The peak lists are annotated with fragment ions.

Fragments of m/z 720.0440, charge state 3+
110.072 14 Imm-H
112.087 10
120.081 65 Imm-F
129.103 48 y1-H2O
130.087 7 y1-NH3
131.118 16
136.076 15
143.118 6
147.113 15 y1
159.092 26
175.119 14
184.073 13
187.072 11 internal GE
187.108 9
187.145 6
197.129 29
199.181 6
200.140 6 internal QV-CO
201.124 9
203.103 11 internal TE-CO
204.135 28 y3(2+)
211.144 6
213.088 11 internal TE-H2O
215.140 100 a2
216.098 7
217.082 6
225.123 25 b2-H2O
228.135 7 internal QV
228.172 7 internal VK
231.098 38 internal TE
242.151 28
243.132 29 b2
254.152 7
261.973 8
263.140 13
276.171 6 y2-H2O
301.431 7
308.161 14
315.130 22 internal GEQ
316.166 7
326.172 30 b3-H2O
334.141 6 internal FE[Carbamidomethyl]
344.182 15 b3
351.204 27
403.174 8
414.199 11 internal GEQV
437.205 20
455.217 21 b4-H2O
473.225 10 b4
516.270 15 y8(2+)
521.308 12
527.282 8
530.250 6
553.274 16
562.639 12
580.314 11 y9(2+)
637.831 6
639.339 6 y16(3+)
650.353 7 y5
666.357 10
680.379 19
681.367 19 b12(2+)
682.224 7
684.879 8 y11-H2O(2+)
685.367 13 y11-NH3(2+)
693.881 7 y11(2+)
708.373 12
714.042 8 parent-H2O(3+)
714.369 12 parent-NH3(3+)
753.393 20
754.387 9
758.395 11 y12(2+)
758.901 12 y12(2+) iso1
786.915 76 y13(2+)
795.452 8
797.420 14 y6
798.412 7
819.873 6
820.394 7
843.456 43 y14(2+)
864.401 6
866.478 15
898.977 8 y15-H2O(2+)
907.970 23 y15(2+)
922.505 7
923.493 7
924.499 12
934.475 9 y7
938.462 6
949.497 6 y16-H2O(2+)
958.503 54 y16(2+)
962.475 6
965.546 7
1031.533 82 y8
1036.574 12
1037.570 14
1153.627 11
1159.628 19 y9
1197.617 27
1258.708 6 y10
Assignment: ELTELGEQVKPHFE[Carbamidomethyl]GIFK
Estimated confidence: 15%
Alternatives: ELTELGEQVKPHFEGIFK[Carbamidomethyl] 15%
The site of the modification is ambiguous.

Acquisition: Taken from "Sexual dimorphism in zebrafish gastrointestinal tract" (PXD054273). This one is from Danio rerio. Conditions of this sample: material: gastrointestinal tract. The proteins had been digested by trypsin. Setup: Q Exactive HF, HCD.